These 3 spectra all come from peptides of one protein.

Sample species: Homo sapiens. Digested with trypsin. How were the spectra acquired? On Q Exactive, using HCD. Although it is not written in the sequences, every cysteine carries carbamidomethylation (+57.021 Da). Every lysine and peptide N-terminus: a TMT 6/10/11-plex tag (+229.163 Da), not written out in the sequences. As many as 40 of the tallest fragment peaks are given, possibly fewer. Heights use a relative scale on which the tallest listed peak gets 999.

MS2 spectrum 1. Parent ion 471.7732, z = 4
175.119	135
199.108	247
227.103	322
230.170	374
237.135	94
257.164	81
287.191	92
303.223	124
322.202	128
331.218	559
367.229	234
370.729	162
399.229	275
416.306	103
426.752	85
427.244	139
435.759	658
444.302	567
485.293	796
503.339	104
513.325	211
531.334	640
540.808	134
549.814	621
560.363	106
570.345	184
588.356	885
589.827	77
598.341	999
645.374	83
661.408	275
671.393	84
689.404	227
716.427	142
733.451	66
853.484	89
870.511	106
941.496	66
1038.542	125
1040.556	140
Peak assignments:
- 175.119: y1
- 199.108: internal-TP
- 227.103: internal-PE
- 230.170: intact tag
- 237.135: internal-VH
- 303.223: a1
- 331.218: b1
- 367.229: y4^2
- 399.229: y8^3
- 416.306: a2
- 426.752: y5-H2O^2
- 427.244: y5-NH3^2
- 435.759: y5^2
- 444.302: b2
- 485.293: y6^2
- 503.339: a3
- 513.325: b3-H2O
- 531.334: b3
- 540.808: y7-H2O^2
- 549.814: y7^2
- 560.363: a4
- 570.345: b4-H2O
- 588.356: b4
- 589.827: y8-NH3^2
- 598.341: y8^2
- 661.408: a5
- 671.393: b5-H2O
- 689.404: b5
- 716.427: y4-NH3
- 733.451: y4
- 853.484: y5-NH3
- 870.511: y5
Peptide call: TLSGTPEVHSNKR
Probability: 0.99

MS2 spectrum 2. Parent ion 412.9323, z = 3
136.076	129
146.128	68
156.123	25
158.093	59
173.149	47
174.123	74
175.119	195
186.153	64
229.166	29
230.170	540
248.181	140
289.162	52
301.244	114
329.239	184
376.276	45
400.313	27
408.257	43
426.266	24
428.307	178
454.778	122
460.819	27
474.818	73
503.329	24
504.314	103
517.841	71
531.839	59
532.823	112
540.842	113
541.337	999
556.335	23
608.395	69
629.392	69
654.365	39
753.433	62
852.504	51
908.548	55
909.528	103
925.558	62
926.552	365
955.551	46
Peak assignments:
- 136.076: Y immonium
- 158.093: y1-NH3
- 175.119: y1
- 230.170: intact tag
- 289.162: y3
- 301.244: a1
- 329.239: b1
- 400.313: a2
- 428.307: b2
- 454.778: y6^2
- 474.818: b4^2
- 503.329: b5^2
- 531.839: b6^2
- 629.392: y4-NH3
- 908.548: y6
Peptide call: VVYKGGR
Probability: 0.99

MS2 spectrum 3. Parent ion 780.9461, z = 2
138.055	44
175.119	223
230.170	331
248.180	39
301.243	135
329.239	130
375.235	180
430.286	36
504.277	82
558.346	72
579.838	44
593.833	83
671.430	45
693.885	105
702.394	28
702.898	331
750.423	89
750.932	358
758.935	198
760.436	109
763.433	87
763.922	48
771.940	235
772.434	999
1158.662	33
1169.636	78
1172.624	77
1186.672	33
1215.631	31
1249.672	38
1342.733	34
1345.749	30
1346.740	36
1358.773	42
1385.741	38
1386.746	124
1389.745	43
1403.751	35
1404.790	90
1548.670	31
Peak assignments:
- 175.119: y1
- 230.170: intact tag
- 301.243: a1
- 329.239: b1
- 375.235: y3
- 430.286: b2
- 504.277: y4
- 558.346: b3
- 593.833: b8^2
- 671.430: b4
- 771.940: precursor-H2O^2
- 772.434: precursor-NH3^2
- 1158.662: a8
- 1169.636: b8-NH3
- 1186.672: b8
- 1215.631: y10-NH3
Peptide call: VTQLTREELSR
Probability: 0.99

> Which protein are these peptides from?
Collagen alpha-3(VI) chain (COL6A3, P12111).